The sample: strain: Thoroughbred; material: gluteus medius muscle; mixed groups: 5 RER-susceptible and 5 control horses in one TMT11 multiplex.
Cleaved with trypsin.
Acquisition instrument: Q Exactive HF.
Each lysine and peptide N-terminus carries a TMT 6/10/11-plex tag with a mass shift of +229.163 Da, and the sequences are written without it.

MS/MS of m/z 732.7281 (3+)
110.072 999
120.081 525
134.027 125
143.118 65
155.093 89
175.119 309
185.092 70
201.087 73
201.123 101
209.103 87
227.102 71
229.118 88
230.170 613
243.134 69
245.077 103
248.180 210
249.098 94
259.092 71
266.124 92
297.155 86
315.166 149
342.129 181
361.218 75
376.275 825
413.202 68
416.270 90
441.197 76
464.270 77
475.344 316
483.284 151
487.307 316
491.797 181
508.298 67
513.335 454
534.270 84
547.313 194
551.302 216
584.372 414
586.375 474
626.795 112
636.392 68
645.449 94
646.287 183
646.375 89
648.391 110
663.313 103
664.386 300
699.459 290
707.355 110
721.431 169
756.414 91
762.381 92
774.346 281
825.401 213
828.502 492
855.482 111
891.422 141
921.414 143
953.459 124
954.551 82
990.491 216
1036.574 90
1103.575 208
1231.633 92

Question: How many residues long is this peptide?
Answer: 17 amino acid residues.

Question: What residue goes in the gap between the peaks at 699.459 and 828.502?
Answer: Spacing 129.043 -> glutamate (E), residue mass 129.043.

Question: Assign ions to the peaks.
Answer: {"175.119": "y1 +R", "534.270": "y4 +EMV", "663.313": "y5 +E", "762.381": "y6 +V", "891.422": "y7 +E", "990.491": "y8 +V", "1103.575": "y9 +L", "1231.633": "y10 +Q", "416.270": "b2 +SV", "487.307": "b3 +A", "586.375": "b4 +V", "699.459": "b5 +L", "828.502": "b6 +E", "483.284": "b7 2+ +H", "547.313": "b8 2+ +Q", "646.287": "y5-NH3", "110.072": "immonium H", "230.170": "tag ion"}

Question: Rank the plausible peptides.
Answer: SVAVLEHQLVEVEEMVR, probability 99%